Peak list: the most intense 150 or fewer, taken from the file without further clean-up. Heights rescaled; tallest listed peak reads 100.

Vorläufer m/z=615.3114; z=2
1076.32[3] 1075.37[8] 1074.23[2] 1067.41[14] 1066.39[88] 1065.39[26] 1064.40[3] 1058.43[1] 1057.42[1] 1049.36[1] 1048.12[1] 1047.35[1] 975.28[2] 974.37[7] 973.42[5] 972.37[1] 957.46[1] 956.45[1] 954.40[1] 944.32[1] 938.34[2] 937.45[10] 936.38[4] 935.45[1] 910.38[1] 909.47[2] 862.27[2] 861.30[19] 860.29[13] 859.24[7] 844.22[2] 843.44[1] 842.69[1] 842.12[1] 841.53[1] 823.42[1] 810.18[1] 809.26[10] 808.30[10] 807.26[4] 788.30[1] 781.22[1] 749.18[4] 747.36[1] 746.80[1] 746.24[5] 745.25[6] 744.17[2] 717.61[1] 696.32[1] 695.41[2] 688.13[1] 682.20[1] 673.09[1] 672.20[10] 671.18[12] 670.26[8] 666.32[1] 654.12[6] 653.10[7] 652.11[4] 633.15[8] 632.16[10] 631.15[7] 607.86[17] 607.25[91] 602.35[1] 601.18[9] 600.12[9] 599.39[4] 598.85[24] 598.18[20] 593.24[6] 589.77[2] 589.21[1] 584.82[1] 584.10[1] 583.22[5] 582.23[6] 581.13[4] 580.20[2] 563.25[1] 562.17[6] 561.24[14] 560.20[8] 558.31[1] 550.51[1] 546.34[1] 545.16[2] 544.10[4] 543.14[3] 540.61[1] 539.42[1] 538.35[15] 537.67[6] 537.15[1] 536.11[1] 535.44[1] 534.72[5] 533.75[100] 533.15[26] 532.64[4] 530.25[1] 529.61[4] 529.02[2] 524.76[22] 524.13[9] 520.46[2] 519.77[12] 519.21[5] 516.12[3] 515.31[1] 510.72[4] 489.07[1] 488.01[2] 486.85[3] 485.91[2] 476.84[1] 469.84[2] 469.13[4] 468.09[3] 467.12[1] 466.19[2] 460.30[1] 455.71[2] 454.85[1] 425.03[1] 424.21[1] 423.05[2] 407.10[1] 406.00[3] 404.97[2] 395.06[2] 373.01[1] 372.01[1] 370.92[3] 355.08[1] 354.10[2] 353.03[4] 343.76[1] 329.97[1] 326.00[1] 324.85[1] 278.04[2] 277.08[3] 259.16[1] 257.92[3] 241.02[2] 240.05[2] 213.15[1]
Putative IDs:
1. GVTIDIAHQEF [almost certain, 99%]
Modifications: none
Theoretical neutral mass: 1228.6088 Da
Intensity explained: 14%
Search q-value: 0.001
Protein: Elongation factor 1-alpha (tuf, Q9HM89)
Protein positions: 69-79
Species: Halobacterium salinarum
Termini: one end was not made by the enzyme
Explained peaks: 240.05 -> b3-H2O, 277.08 -> y2-H2O, 423.05 -> y3, 543.14 -> y4-NH3, 560.20 -> y4, 607.25 -> prec-NH3++, 631.15 -> y5, 670.26 -> b7, 1064.40 -> b10

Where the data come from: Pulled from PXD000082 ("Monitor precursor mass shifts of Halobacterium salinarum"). Organisms in this study: Halobacterium salinarum and Homo sapiens. Sample details: strain: NRC-1; material: gas vesicle-depleted cell lysate; medium: complex Halobacterium medium with trace metals (CM+). Proteins were proteolysed with trypsin. Fragmentation by CID; spectra measured on LTQ Orbitrap. The fragment scans are low resolution (about ±0.5 m/z).